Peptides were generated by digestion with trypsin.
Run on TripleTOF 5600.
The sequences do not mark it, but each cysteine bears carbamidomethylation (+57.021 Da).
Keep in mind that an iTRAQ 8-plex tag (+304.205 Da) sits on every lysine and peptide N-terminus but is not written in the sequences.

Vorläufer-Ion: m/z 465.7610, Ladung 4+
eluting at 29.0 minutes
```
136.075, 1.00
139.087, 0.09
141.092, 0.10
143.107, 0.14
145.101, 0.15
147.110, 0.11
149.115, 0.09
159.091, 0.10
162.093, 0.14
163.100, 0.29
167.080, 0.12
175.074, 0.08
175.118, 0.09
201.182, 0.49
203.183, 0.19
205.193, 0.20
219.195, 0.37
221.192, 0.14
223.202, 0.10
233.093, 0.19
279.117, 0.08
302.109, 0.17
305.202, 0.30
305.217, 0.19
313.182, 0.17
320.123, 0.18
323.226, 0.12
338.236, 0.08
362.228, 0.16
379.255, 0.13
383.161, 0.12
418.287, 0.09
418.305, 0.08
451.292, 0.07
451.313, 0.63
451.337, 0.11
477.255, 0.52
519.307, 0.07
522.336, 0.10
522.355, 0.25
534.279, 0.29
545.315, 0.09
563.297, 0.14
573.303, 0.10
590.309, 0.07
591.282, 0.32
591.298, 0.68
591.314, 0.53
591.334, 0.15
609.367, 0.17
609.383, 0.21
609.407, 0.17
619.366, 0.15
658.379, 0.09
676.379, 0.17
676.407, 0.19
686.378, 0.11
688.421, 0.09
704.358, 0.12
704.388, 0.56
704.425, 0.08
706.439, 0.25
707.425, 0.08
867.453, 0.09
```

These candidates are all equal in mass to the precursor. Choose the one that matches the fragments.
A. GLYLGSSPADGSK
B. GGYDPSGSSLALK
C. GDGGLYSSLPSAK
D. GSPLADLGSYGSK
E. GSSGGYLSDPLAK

Answer: C

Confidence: confident
Ion assignments:
136.08	immonium Y
591.30	b4
451.31	y1
704.39	b5
477.26	b2
305.20	y3(2+)
534.28	b3
522.36	y2
706.44	y4
609.38	y3
362.23	b1
686.38	b5-H2O
573.30	b4-H2O
867.45	b6
688.42	y4-H2O